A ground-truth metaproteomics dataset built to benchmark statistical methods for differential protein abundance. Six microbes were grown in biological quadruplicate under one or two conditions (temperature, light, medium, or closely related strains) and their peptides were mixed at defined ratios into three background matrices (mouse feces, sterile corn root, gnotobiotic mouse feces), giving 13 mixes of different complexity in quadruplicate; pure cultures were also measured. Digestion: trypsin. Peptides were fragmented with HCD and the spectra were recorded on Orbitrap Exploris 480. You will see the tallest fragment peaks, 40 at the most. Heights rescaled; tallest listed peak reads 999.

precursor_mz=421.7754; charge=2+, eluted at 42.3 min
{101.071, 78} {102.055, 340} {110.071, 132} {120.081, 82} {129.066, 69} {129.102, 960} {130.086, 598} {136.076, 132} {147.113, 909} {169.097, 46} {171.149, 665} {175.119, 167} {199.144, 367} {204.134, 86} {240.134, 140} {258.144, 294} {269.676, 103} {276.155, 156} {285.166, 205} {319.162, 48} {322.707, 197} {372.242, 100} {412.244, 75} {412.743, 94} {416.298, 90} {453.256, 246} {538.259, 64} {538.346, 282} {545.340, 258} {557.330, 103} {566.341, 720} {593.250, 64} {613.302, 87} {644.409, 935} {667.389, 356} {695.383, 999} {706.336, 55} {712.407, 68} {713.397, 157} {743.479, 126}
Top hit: VVVELKR (99%)
PTMs: none
Molecular formula: C38H71N11O10
Mass error: -2.7 ppm
Intensity explained: 30%
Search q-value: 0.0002
Order taken from the database: L5-K6
Peak identities:
- 102.055: imm(E)
- 171.149: a2
- 175.119: y1
- 199.144: b2
- 322.707: y5 2+
- 372.242: y6 2+
- 416.298: y3
- 545.340: y4
- 644.409: y5
- 743.479: y6